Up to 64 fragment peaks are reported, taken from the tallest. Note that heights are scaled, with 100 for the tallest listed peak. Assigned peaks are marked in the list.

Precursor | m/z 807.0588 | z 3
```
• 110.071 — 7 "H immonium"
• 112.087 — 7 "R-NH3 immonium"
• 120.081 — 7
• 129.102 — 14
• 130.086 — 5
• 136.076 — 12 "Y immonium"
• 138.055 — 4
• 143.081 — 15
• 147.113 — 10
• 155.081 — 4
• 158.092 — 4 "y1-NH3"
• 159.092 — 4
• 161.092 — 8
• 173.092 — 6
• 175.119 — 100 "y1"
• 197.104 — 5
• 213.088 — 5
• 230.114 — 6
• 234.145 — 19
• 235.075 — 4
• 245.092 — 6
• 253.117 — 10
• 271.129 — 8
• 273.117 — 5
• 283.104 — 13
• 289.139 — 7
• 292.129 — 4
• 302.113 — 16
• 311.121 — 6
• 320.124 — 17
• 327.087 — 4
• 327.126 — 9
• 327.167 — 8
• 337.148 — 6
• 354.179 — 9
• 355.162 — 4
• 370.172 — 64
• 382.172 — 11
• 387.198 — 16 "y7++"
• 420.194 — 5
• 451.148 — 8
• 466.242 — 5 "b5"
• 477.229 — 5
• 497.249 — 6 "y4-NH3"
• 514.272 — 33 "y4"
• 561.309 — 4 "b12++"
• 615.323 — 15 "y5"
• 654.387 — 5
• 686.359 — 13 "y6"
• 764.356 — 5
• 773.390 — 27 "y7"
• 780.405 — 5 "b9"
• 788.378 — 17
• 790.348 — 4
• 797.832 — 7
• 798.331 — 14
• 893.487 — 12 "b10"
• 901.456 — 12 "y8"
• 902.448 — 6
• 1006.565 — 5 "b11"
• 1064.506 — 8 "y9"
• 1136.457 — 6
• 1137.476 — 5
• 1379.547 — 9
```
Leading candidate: LAGHSIGSGLLDSM[+15.9949]YQSATPNQR (secure)
Organism: Drosophila melanogaster | Order not shown by the fragments: L1-S5, I6-G9, S13-M14, P20-Q22

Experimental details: Source species: Drosophila melanogaster. The proteins had been digested by trypsin. Instrument: Q Exactive, HCD.